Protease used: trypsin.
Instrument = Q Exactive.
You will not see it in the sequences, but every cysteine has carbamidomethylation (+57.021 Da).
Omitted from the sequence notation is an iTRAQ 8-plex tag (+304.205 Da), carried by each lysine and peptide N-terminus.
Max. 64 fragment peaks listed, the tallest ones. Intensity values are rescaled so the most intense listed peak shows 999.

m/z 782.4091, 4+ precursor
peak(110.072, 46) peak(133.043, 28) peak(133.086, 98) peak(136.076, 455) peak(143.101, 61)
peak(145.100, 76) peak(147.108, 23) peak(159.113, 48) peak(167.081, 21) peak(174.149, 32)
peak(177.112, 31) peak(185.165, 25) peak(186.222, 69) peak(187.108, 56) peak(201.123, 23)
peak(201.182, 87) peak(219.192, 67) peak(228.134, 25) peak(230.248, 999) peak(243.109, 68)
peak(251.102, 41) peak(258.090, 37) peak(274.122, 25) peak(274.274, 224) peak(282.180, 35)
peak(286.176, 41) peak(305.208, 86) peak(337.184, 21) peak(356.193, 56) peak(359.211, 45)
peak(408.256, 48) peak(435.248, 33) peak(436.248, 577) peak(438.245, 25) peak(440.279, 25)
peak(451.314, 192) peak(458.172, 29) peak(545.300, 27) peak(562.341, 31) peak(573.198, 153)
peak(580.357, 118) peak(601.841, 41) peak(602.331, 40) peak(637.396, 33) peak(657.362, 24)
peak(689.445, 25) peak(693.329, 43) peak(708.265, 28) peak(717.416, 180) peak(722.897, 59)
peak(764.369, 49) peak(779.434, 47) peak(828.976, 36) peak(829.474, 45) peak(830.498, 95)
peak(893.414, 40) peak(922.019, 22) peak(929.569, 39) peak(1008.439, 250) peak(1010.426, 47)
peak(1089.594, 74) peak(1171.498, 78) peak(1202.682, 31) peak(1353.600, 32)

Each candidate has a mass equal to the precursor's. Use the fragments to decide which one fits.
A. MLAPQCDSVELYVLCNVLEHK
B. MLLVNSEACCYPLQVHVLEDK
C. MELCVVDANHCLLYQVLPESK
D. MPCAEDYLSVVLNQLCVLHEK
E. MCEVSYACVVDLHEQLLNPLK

D

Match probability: 99%
Peak labels: 451.314 -> y1; 580.357 -> y2; 717.416 -> y3; 359.211 -> y3++; 830.498 -> y4; 929.569 -> y5; 1089.594 -> y6; 545.300 -> y6++; 1202.682 -> y7; 601.841 -> y7++; 722.897 -> y9++; 779.434 -> y10++; 828.976 -> y11++; 922.019 -> y13++; 436.248 -> b1; 693.329 -> b3; 764.369 -> b4; 893.414 -> b5; 1008.439 -> b6; 1171.498 -> b7; 562.341 -> y2-H2O; 657.362 -> y8-NH3++; 1353.600 -> b9-H2O; 408.256 -> a1; 159.113 -> internal SV-CO; 187.108 -> internal SV; 201.123 -> internal LS; 228.134 -> internal LN; 243.109 -> internal NQ; 258.090 -> internal PC; 274.122 -> internal LC; 286.176 -> internal SVV; 356.193 -> internal LNQ; 110.072 -> Imm-H; 133.043 -> Imm-C(cam); 136.076 -> Imm-Y; 305.208 -> whole tag; 829.474 -> y11++ iso1